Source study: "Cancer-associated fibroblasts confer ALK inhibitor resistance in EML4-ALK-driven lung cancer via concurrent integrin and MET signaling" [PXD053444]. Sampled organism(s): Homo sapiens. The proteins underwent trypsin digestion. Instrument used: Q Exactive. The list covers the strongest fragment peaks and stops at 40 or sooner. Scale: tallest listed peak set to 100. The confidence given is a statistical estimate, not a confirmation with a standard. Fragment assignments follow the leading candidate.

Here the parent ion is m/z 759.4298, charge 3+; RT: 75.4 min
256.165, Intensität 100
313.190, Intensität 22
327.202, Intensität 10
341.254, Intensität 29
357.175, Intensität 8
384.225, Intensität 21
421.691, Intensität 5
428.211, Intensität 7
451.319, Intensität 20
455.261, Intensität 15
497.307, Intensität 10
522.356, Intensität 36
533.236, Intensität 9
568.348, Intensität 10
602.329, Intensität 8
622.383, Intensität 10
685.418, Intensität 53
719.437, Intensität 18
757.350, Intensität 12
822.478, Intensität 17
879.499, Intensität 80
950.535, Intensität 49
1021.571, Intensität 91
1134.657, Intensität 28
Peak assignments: y1 at 451.319, y2 at 522.356, y3 at 685.418, y4 at 822.478, y5 at 879.499, y6 at 950.535, y7 at 1021.571, y8 at 1134.657, b3 at 256.165, b5 at 497.307, b6 at 568.348, internal DQL at 357.175, internal AALQ at 384.225, internal ADQL at 428.211
Plausible peptides:
- IAALQAFADQLIAAGHYAK(tmtpro) (confidence 0.99)
Formula: C99[13C]7H167N25[15N]2O28; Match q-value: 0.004; Source protein: Spectrin alpha chain, non-erythrocytic 1 (SPTAN1, Q13813); Position in protein: 1501-1519; Observed mass: 2275.268 Da